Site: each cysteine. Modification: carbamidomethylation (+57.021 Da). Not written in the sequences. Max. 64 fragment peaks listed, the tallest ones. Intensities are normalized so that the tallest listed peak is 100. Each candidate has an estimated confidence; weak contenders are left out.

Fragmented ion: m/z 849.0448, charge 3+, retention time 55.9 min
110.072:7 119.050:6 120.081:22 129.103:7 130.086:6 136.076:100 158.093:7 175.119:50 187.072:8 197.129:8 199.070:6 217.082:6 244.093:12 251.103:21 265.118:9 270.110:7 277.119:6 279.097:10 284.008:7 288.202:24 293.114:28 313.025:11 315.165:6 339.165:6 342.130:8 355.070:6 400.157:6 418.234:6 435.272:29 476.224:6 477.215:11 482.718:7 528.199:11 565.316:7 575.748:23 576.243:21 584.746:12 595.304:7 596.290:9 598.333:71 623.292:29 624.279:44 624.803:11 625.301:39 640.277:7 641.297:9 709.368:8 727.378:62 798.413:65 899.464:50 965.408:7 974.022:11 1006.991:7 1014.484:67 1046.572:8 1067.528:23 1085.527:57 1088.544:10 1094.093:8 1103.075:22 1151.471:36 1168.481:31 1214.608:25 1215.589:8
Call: QIDHFPEDADYEADTAEYFLR
Estimated confidence: high
Mods: none
Chemical formula: C114H157N27O40
Precursor mass error: +1.8 ppm
Protein's organism: Homo sapiens
Precursor neutral mass: 2544.113 Da
Order taken from the database: Q1-F5, P6-D10, Y11-E12
Peak identities:
imm. Y 136.08
y4 598.33
y8 1014.48
y6 798.41
y5 727.38
y9 1085.53
y1 175.12
y7 899.46
b5-NH3 624.28
b10-NH3 1151.47
b10 1168.48
b5-H2O 623.29
y3 435.27
internal YE 293.11
y2 288.20
y9-H2O 1067.53
b10-H2O(2+) 575.75
imm. F 120.08
internal DY-CO 251.10
b10-NH3(2+) 576.24
b10(2+) 584.75
b4-NH3 477.22
internal DY 279.10
internal YE-CO 265.12
b5 641.30
internal DA 187.07
y5-H2O 709.37
internal PED 342.13
b8-H2O(2+) 482.72
b8-NH3 965.41
y1-NH3 158.09
imm. H 110.07
b4-H2O 476.22
internal DT-H2O 199.07
b3-H2O 339.17
internal DT 217.08

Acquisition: This sample is of Homo sapiens origin. Proteins were proteolysed with trypsin. Fragmentation: HCD.